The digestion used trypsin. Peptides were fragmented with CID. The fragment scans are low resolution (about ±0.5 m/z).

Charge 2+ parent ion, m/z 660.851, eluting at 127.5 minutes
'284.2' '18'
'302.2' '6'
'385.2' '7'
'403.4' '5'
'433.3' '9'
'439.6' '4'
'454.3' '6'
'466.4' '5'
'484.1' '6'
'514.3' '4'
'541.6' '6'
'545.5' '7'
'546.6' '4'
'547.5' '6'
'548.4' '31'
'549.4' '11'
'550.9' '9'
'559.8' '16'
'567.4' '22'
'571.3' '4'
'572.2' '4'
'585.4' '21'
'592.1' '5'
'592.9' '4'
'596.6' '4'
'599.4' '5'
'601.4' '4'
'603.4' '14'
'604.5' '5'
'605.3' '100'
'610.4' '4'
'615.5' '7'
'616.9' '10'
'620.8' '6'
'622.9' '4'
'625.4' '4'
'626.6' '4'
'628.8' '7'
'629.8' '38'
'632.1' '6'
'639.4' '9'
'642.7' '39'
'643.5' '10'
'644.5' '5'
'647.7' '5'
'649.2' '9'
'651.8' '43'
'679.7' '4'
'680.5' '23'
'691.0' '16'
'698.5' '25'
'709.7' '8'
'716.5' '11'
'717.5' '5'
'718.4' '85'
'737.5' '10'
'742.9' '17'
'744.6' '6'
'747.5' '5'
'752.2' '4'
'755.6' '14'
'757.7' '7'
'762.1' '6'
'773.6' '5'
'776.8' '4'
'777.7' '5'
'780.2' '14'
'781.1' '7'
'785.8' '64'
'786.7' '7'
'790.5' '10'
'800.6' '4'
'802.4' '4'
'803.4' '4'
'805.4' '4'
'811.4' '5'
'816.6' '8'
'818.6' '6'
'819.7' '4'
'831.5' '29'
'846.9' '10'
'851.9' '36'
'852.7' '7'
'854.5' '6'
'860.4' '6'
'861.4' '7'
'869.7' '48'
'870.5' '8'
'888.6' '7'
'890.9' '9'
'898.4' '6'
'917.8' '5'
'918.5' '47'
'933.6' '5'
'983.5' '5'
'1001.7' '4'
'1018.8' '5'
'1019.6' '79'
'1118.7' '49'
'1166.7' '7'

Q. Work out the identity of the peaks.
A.
284.2: b3-18
385.2: b4-18
403.4: b4
433.3: y3
548.4: y4
549.4: y4 13C
550.9: y10-18^2+
559.8: y10^2+
585.4: b6-18
603.4: b6
604.5: b6 13C
605.3: y5
651.8: p-18^2+
698.5: b7-18
716.5: b7
717.5: b7 13C
718.4: y6
755.6: b8-18
773.6: b8
831.5: y7
888.6: b9
918.5: y8
1019.6: y9
1118.7: y10
1166.7: b11

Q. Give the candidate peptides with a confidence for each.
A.
1. TTVTSLIGDMFK(+8.01): secure

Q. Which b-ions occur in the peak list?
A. b4, b6, b7, b8, b9 and b11.

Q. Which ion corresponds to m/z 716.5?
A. The annotation at m/z 716.5 is b7, which stands for the first 7 residues (TTVTSLI), charge 1+.

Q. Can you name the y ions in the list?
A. y3, y4, y5, y6, y7, y8, y9 and y10.